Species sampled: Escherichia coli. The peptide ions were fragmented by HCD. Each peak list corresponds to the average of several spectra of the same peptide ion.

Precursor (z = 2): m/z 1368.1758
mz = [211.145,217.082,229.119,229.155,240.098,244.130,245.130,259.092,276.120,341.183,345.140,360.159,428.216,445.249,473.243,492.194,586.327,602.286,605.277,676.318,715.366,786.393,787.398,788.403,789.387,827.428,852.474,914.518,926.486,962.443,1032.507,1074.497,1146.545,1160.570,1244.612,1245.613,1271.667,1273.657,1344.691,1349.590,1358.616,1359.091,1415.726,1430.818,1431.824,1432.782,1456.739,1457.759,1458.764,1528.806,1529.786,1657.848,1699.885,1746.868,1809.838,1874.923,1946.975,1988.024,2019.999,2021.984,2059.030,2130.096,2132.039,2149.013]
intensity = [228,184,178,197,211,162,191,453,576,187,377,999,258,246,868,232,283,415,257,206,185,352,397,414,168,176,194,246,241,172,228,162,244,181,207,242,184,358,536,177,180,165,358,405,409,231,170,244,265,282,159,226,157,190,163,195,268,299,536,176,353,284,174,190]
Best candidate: LDMLIEPIIQEHQADQ(deam)LAALSEQE [80%]; else LDMLIEPIIQ(deam)EHQADQLAALSEQE [10%]; else LDMLIEPIIQEHQ(deam)ADQLAALSEQE [10%]
Localization is not certain.
Protein: Peptide chain release factor RF1 (prfA, P0A7I0) | Protein positions: 337-360 | Organism: Escherichia coli
Annotated peaks, taking the likeliest candidate: 229.119 is b2 | 259.092 is y2-NH3 | 276.120 is y2 | 345.140 is internal SEQ | 360.159 is b3 | 445.249 is a4 | 473.243 is b4 | 492.194 is y4 | 586.327 is b5 | 605.277 is y5 | 676.318 is y6 | 715.366 is b6 | 1245.613 is y22-NH3²⁺ | 1415.726 is b12-NH3 | 1746.868 is b15 | 2132.039 is y19-H2O